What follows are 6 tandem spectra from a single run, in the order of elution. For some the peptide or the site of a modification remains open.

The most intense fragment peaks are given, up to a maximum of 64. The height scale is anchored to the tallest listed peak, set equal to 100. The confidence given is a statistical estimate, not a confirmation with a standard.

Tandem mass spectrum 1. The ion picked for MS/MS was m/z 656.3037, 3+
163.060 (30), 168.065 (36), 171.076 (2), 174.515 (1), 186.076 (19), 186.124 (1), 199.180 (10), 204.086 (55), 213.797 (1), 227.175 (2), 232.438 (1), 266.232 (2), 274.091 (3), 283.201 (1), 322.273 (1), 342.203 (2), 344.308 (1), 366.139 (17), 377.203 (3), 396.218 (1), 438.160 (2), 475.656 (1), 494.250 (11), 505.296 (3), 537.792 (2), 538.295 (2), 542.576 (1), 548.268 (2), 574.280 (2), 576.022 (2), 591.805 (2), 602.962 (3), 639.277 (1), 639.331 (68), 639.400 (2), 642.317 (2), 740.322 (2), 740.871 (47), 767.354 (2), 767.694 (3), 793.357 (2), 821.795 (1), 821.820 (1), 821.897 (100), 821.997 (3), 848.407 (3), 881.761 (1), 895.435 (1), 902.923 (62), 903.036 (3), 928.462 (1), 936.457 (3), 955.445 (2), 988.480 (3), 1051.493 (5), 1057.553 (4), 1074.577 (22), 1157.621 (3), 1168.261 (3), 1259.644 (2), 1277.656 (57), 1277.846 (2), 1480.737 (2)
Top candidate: LIDNN(HexNAc2Hex3)KTEK
Est. probability: 90%
Chemical formula: C79H135N15O42 | Calculated monoisotopic mass: 1965.8889 Da | Matched intensity: 82% | Bond coverage: 5 of 8 | Measured neutral mass: 1965.889 Da
Ion assignments: 168.065 HexNAc-2H2O oxonium, 186.076 HexNAc-H2O oxonium, 199.180 a2+, 204.086 HexNAc oxonium, 227.175 b2+, 342.203 b3+, 366.139 HexHexNAc oxonium, 377.203 y3+, 494.250 Y2+++, 505.296 y4+, 537.792 Y0++, 548.268 Y3+++, 639.331 Y1++, 740.871 Y2++, 821.897 Y3++, 848.407 y7+, 902.923 Y4++, 928.462 b8+, 1074.577 Y0+, 1277.656 Y1+, 1480.737 Y2+

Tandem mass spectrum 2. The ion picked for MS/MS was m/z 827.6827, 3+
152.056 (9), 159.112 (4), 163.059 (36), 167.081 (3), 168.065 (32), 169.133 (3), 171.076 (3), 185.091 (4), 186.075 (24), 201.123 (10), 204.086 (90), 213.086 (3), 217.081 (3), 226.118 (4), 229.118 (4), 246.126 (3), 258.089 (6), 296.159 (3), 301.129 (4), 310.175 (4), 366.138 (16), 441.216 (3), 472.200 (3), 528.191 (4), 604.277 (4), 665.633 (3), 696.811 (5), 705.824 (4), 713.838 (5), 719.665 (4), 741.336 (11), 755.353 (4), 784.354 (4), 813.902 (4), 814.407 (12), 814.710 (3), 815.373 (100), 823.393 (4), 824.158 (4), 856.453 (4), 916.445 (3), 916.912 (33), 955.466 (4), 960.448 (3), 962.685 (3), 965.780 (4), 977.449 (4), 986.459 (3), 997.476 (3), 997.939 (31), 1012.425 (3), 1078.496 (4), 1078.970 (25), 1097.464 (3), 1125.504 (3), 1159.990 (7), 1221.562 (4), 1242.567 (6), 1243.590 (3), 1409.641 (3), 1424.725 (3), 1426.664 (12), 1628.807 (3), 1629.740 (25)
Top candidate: DLN(HexNAc2Hex4)ETIHYMYK
Est. probability: 90%
Chemical formula: C104H161N17O50S | Calculated monoisotopic mass: 2480.0299 Da | Matched intensity: 71% | Bond coverage: 6 of 10 | Measured neutral mass: 2480.026 Da
Ion assignments: 168.065 HexNAc-2H2O oxonium, 186.075 HexNAc-H2O oxonium, 201.123 a2+, 204.086 HexNAc oxonium, 229.118 b2+, 301.129 internal HY, 310.175 y2+, 366.138 HexHexNAc oxonium, 441.216 y3+, 472.200 b4+, 528.191 Hex2HexNAc oxonium, 604.277 y4+, 665.633 Y3+++, 713.838 Y0++, 741.336 y5+, 815.373 Y1++, 823.393 b7+, 916.912 Y2++, 955.466 y7+, 986.459 b8+, 997.939 Y3++, 1078.970 Y4++, 1159.990 Y5++, 1426.664 Y0+, 1629.740 Y1+

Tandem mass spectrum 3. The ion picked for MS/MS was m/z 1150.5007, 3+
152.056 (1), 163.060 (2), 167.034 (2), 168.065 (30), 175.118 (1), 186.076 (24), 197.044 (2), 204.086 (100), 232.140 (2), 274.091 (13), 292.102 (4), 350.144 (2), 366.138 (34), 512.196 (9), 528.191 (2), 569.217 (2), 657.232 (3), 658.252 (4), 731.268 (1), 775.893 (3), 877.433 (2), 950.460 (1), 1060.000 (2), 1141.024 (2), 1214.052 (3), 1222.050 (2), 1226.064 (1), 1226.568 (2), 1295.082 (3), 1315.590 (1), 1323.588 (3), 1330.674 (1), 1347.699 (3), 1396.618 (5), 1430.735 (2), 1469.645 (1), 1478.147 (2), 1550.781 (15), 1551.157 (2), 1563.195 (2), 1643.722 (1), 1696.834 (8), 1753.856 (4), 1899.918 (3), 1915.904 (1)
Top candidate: unknown
Measured neutral mass: 3448.480 Da

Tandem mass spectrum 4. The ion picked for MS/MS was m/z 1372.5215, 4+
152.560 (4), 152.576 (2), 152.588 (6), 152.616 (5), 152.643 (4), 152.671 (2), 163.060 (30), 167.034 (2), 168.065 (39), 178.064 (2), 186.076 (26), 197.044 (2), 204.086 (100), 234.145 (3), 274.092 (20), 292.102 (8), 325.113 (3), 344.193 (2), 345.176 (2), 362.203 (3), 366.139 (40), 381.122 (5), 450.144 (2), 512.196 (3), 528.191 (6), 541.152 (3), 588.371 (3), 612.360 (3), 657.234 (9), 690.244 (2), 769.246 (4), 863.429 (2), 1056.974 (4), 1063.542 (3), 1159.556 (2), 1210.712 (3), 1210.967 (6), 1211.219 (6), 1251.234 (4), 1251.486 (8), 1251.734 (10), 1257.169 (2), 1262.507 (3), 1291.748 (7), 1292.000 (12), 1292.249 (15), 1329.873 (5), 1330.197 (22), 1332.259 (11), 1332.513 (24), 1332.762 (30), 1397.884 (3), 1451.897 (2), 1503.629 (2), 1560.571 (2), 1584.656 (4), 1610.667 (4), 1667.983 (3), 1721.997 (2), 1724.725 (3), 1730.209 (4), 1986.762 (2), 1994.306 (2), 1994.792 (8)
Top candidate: no reliable match
Measured neutral mass: 5486.057 Da

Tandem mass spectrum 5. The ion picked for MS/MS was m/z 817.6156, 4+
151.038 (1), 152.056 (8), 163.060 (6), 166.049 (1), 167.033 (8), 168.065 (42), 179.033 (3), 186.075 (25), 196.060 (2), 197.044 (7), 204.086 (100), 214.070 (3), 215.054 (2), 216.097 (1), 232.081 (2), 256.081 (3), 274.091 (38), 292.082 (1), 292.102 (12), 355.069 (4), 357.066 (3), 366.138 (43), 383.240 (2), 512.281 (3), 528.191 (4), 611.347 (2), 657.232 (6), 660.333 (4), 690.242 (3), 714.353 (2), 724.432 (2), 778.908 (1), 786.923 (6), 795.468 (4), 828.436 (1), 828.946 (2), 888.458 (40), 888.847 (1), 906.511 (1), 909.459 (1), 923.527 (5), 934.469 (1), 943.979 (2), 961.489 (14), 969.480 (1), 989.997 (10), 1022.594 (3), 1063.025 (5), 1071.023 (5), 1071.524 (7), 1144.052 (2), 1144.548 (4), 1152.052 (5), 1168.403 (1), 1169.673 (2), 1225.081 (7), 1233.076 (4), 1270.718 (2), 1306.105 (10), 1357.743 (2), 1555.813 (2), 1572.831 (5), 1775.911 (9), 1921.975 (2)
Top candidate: TN(HexNAc3Hex4Fuc1NeuAc1)STFVQALVEHVK
Est. probability: 90%
Chemical formula: C135H219N23O69 | Calculated monoisotopic mass: 3266.4335 Da | Matched intensity: 82% | Bond coverage: 10 of 13 | Measured neutral mass: 3266.433 Da
Ion assignments: 168.065 HexNAc-2H2O oxonium, 186.075 HexNAc-H2O oxonium, 204.086 HexNAc oxonium, 216.097 b2+, 274.091 NeuAc-H2O oxonium, 292.102 NeuAc oxonium, 366.138 HexHexNAc oxonium, 383.240 y3+, 512.281 y4+, 528.191 Hex2HexNAc oxonium, 611.347 y5+, 657.232 HexHexNAcNeuAc oxonium, 660.333 Y2+++, 714.353 Y3+++, 724.432 y6+, 786.923 Y0++, 795.468 y7+, 888.458 Y1++, 906.511 y8-NH3+, 923.527 y8+, 961.489 Y1+Fuc++, 989.997 Y2++, 1022.594 y9+, 1063.025 Y2+Fuc++, 1071.023 Y3++, 1071.524 Y3++ isotope, 1152.052 Y4++, 1169.673 y10+, 1233.076 Y5++, 1270.718 y11+, 1357.743 y12+, 1572.831 Y0+, 1775.911 Y1+, 1921.975 Y1+Fuc+

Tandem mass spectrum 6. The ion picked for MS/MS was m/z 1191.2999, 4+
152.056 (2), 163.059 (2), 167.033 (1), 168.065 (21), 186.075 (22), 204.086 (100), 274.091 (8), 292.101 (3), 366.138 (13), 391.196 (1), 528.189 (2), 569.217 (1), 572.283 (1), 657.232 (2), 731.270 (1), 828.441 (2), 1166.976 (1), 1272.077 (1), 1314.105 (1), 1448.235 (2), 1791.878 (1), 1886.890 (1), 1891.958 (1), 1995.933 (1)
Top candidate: no confident match
Measured neutral mass: 4761.170 Da

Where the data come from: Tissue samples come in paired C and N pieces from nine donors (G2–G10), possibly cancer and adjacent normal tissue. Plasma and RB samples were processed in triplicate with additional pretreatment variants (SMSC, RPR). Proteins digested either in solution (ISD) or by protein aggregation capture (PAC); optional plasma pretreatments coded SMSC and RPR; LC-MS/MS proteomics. Cleaved with trypsin. Acquired with HCD fragmentation.